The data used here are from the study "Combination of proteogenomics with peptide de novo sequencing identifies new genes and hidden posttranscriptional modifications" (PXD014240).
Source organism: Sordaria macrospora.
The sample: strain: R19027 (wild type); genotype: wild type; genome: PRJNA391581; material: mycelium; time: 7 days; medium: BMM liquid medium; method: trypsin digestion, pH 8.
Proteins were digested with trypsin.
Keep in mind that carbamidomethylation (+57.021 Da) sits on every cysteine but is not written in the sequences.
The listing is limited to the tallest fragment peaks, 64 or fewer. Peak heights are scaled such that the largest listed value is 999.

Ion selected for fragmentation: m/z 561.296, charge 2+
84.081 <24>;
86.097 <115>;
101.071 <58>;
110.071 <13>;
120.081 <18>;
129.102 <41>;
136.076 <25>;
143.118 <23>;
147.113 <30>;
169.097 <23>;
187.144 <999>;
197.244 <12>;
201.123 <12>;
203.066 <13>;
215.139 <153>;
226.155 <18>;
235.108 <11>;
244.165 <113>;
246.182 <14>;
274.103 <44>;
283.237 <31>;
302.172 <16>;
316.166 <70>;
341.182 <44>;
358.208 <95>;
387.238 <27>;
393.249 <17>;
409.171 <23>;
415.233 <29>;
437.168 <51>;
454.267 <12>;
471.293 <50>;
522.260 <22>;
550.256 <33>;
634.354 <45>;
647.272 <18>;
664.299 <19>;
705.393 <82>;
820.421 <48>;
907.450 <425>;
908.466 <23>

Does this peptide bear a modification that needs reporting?
Nope.

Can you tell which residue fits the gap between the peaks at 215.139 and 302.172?
The step is 87.033; serine (S) has residue mass 87.032 and matches it.

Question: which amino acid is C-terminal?
It is lysine (K).

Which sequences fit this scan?
#1 TISDAYLNPK [99%]

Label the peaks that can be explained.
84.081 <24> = imm(K-NH3);
86.097 <115> = imm(L/I);
101.071 <58> = none;
110.071 <13> = none;
120.081 <18> = none;
129.102 <41> = y1-H2O;
136.076 <25> = imm(Y);
143.118 <23> = none;
147.113 <30> = y1;
169.097 <23> = none;
187.144 <999> = a2;
197.244 <12> = none;
201.123 <12> = int(IS);
203.066 <13> = int(SD);
215.139 <153> = b2;
226.155 <18> = y2-H2O;
235.108 <11> = int(AY);
244.165 <113> = y2;
246.182 <14> = none;
274.103 <44> = int(SDA);
283.237 <31> = none;
302.172 <16> = b3;
316.166 <70> = none;
341.182 <44> = y3-NH3;
358.208 <95> = y3;
387.238 <27> = none;
393.249 <17> = none;
409.171 <23> = none;
415.233 <29> = none;
437.168 <51> = int(SDAY);
454.267 <12> = y4-NH3;
471.293 <50> = y4;
522.260 <22> = none;
550.256 <33> = none;
634.354 <45> = y5;
647.272 <18> = none;
664.299 <19> = none;
705.393 <82> = y6;
820.421 <48> = y7;
907.450 <425> = y8;
908.466 <23> = none

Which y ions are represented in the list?
y1, y2, y3, y4, y5, y6, y7 and y8.

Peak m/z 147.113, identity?
At m/z 147.113 the ion is y1, which denotes the last residue (K), charge 1+.

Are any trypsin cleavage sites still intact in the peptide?
No site was missed.